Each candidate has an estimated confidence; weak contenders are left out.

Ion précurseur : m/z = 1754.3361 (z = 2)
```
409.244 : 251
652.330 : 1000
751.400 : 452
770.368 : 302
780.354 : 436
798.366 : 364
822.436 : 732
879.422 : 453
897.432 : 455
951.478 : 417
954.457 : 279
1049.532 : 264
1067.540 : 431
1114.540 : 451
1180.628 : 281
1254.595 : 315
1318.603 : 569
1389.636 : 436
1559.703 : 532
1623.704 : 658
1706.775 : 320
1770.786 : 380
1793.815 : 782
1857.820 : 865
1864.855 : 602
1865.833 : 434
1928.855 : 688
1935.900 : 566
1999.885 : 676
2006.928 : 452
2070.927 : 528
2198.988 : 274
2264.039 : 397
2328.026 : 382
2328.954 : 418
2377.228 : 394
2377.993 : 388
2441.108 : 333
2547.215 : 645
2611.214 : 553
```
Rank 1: YFTESGLVGLLEQAAASFSM(ox)AGM(ox)YEAVNEVYK, 0.99
Modified residues: oxidation on M20 and oxidation on M23; Molecular formula: C157H235N35O52S2; Monoisotopic mass: 3506.6262 Da; Precursor mass error: +9.0 ppm; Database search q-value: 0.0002; Protein: Dedicator of cytokinesis protein 7 (DOCK7, Q96N67); Location: 1768-1799; Protein's organism: Homo sapiens; Precursor neutral mass: 3506.658 Da
Marked peaks: y3 (409.244), y5 (652.330), y6 (751.400), b7-H2O (780.354), b7 (798.366), y7 (822.436), b8-H2O (879.422), b8 (897.432), y8 (951.478), b9 (954.457), b10-H2O (1049.532), b10 (1067.540), y9 (1114.540), b11 (1180.628), y11-CH4SO (1254.595), y11 (1318.603), y12 (1389.636), y14-CH4SO (1559.703), y14 (1623.704), y15-CH4SO (1706.775), y15 (1770.786), y16-CH4SO (1793.815), y16 (1857.820), y17-CH4SO (1864.855), y17 (1928.855), y18 (1999.885), y19-CH4SO (2006.928), y19 (2070.927), y20 (2198.988), y21 (2328.026), y22 (2441.108), y24-CH4SO (2547.215), y24 (2611.214)

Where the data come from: The sample originates from Homo sapiens. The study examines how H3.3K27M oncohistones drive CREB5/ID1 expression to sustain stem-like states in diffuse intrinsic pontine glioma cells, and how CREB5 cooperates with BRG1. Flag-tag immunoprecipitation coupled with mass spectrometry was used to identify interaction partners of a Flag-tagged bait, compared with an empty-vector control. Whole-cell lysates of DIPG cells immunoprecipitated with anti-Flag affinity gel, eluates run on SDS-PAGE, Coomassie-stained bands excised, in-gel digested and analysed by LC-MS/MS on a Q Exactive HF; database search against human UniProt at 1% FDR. Recorded for this sample: material: anti-Flag immunoprecipitate from whole-cell lysate; extract: Flag affinity pull-down, SDS-PAGE gel bands. Proteins were proteolysed with trypsin. Note that the data were acquired on Q Exactive HF with HCD fragmentation.